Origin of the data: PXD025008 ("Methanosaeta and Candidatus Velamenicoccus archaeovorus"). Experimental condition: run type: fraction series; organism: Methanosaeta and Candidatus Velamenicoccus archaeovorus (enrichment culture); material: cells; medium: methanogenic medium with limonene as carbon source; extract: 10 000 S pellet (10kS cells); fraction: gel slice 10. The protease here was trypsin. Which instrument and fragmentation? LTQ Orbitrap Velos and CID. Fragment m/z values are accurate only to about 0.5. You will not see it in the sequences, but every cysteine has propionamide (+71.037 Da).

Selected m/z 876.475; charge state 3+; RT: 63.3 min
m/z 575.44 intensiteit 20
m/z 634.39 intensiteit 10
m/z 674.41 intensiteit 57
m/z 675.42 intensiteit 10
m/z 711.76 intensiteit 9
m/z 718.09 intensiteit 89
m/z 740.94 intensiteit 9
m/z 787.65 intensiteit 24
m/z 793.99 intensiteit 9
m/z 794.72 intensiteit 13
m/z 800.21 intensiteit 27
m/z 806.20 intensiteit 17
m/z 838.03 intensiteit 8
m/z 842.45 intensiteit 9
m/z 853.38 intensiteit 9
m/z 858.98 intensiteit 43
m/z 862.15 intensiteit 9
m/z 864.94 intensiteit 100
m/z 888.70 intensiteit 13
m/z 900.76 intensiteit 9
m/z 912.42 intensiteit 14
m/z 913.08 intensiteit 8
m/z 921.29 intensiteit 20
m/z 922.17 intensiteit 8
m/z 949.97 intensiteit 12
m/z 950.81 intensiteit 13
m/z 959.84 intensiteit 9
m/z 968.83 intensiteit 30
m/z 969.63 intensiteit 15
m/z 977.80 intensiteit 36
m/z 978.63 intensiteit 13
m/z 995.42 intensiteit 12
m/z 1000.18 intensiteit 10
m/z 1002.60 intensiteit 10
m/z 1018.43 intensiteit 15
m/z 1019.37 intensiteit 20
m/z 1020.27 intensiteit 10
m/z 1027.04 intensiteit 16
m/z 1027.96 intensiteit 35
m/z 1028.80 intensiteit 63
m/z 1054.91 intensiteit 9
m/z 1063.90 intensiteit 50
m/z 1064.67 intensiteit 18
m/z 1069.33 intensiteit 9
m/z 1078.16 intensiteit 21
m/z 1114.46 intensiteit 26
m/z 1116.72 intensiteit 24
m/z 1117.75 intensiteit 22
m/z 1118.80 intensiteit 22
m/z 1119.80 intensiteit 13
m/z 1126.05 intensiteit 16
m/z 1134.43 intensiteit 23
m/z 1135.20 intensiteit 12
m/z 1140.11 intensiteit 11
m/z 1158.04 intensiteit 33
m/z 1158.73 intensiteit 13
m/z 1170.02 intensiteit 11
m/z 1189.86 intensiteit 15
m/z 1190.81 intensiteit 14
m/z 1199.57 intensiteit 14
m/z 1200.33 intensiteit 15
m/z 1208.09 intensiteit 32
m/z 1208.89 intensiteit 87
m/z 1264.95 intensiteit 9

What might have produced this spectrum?
VLTSTAGVVHIQASFNNTIVTIADR
Posterior probability: 0.99

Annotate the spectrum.
575.44 [y5], 674.41 [y6], 787.65 [y7], 888.70 [y8], 1002.60 [y9], 1116.72 [y10], 711.76 [y13++], 900.76 [y16++], 1027.96 [y19++], 1063.90 [y20++], 1114.46 [y21++], 1158.04 [y22++], 1208.09 [y23++], 1264.95 [y24++], 921.29 [b18++], 977.80 [b19++], 1134.43 [b22++], 1170.02 [b23++], 968.83 [b19-H2O++], 675.42 [y6 M+1]